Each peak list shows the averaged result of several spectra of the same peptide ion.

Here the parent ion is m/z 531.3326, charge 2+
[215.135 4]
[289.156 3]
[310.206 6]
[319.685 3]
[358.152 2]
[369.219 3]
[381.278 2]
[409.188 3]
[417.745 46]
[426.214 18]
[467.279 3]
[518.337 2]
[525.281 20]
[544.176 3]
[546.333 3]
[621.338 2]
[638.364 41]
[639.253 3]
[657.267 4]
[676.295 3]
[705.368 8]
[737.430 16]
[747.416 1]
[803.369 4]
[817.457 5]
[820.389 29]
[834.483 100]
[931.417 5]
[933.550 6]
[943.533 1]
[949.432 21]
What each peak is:
289.156 y3 +GGR
426.214 y4 +H
525.281 y5 +V
638.364 y6 +L
319.685 y6^2+
737.430 y7 +V
369.219 y7^2+
834.483 y8 +P
417.745 y8^2+
933.550 y9 +V
467.279 y9^2+
409.188 y4-17
621.338 y6-17
817.457 y8-17
310.206 b6-17^2+
546.333 int. PVLVH
Proposed sequence: KVPVLVHGGR (0.99)
Modified residues: none; Formula: C48H84N16O11; Explained intensity: 75%; Bonds covered: 7 of 9; Residues the ladder does not order: G8-R10

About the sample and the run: Species: Zea mays. Fragmentation = CID.